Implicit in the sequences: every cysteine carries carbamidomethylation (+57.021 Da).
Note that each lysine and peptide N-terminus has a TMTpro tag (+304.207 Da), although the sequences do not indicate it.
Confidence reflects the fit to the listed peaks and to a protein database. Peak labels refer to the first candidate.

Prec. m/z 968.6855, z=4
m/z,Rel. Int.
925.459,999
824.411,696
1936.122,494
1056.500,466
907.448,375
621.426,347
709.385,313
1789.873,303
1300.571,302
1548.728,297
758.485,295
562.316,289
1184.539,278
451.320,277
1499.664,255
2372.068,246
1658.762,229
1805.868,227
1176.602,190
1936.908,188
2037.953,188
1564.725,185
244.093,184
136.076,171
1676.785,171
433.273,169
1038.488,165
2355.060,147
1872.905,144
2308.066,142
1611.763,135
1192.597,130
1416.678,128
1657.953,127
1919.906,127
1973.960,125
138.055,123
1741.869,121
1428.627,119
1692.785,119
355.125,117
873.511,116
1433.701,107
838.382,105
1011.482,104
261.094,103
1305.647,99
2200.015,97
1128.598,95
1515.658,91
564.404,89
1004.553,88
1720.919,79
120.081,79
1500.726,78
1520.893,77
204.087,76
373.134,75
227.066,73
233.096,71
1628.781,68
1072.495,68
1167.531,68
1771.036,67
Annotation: 451.320 = y1 +K, 564.404 = y2 +L, 621.426 = y3 +G, 758.485 = y4 +H, 873.511 = y5 +D, 1004.553 = y6 +M, 1176.602 = y8 +GD, 1305.647 = y9 +E, 1433.701 = y10 +Q, 1548.728 = y11 +D, 1676.785 = y12 +Q, 1789.873 = y13 +L, 1936.908 = y14 +M[+15.9949], 2037.953 = y15 +T, 433.273 = b1 +Q, 562.316 = b2 +E, 709.385 = b3 +F, 824.411 = b4 +D, 925.459 = b5 +T, 1056.500 = b6 +M, 1300.571 = b8 +ED, 1428.627 = b9 +Q, 1499.664 = b10 +A, 1416.678 = y10-NH3, 1872.905 = y14-CH4SO, 1973.960 = y15-CH4SO, 2355.060 = y18-H2O, 1515.658 = y24-H2O^2, 907.448 = b5-H2O, 1038.488 = b6-H2O, 1167.531 = b7-H2O, 233.096 = int(TM), 244.093 = int(DQ), 355.125 = int(EDQ-H2O), 373.134 = int(EDQ), 120.081 = imm F, 136.076 = imm Y
Top hit: QEFDTMEDQAGDYTM[+15.9949]LQDQEGDMDHGLK
How sure: 99%
Also possible: none found
Modified residues: oxidation on M15 | Chemical formula: C149[13C]14H249N37[15N]4O61S3 | Bonds covered: 23 of 27 | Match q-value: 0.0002 | Residues the ladder does not order: E7-D8, G11-Y13, G21-D22

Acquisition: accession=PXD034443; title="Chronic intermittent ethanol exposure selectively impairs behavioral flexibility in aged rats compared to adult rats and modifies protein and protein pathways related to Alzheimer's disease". Source organism: Rattus norvegicus. Proteins were digested with trypsin. Instrument | Q Exactive HF.